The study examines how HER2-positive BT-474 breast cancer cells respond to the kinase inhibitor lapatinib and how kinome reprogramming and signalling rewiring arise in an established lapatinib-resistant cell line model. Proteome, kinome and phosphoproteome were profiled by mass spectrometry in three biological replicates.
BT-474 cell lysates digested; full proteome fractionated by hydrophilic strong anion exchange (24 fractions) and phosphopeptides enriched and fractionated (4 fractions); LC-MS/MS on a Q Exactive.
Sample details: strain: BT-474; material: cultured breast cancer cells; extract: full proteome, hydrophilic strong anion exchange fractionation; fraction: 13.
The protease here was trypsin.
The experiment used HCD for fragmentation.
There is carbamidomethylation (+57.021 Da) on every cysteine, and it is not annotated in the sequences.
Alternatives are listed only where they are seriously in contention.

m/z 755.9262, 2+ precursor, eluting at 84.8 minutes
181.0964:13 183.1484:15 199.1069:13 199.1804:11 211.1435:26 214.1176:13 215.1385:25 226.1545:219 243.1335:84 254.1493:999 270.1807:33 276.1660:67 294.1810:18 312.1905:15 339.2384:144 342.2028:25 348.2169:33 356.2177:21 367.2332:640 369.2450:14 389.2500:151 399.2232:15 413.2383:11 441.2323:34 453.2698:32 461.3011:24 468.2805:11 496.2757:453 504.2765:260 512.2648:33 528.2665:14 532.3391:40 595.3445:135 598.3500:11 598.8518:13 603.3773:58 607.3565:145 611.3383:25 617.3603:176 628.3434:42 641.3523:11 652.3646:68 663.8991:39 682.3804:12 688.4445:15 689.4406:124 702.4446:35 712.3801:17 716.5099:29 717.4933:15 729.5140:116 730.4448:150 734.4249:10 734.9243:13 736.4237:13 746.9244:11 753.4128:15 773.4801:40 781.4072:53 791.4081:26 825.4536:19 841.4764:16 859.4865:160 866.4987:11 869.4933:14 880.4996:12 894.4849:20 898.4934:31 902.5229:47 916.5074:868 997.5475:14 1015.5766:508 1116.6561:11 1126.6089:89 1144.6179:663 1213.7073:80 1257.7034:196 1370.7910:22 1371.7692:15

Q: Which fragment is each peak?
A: [(215.1385, "int LT"), (226.1545, "a2+"), (243.1335, "int IE"), (254.1493, "b2+"), (276.1660, "y2+"), (339.2384, "a3+"), (342.2028, "int IEV"), (356.2177, "int LIE"), (367.2332, "b3+"), (389.2500, "y3+"), (399.2232, "int IEVG"), (413.2383, "int GELL"), (468.2805, "a4+"), (496.2757, "b4+"), (504.2765, "y4+"), (595.3445, "b5+"), (617.3603, "y5+"), (652.3646, "b6+"), (730.4448, "y6+"), (746.9244, "prec-H2O++"), (753.4128, "a7+"), (781.4072, "b7+"), (841.4764, "y7-H2O+"), (859.4865, "y7+"), (866.4987, "a8+"), (894.4849, "b8+"), (898.4934, "y8-H2O+"), (916.5074, "y8+"), (1015.5766, "y9+"), (1126.6089, "y10-H2O+"), (1144.6179, "y10+"), (1257.7034, "y11+"), (1370.7910, "y12+")]

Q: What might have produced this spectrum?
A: [Carbamyl]-PLIEVGELLDLTR, probability 0.99

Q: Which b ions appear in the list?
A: b2, b3, b4, b5, b6, b7 and b8.

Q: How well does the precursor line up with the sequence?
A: The calculated m/z comes out at 755.9274, for an error of -1.6 ppm.